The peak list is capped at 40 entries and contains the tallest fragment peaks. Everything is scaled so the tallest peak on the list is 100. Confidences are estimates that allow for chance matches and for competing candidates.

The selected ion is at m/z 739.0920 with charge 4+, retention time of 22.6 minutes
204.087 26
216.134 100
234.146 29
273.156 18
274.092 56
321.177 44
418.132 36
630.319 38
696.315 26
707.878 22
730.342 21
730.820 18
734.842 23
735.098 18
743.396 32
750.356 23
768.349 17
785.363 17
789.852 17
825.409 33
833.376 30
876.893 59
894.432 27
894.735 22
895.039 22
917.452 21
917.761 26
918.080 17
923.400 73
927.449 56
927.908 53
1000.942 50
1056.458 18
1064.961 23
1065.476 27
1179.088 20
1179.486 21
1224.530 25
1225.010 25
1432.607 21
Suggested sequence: (pyro)-QFQAREYSGAPYSQRDNFQQCYKR
Match probability: 45%
Lower-ranked matches: SKNYGKYEEGNEMFFKEFNQYLTS, probability 5%; other, probability 50%
The evidence is split between these peptides.
Neutral mass: 2952.339 Da
Annotation (top candidate): 734.842 [b13(2+)]; 789.852 [b14-H2O(2+)]; 825.409 [y6]; 876.893 [b15(2+)]; 1056.458 [b18-NH3(2+)]; 1064.961 [b18(2+)]

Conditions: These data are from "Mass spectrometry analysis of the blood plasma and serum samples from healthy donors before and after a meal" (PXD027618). The sample was taken from Homo sapiens. Healthy donors gave serum before a meal and 3, 5, 7 and 9 h after a meal to follow how microbiota-derived (non-human) peptides in the bloodstream change over time after food intake. Serum peptidomes were searched against a combined human and human-microbiota protein database. Sample conditions: material: blood serum; clinical group: healthy; extract: endogenous peptides (below 10 kDa ultrafiltrate, C18 desalted). The peptides under study were measured in the absence of a protease digestion step. Instrument: Q Exactive HF.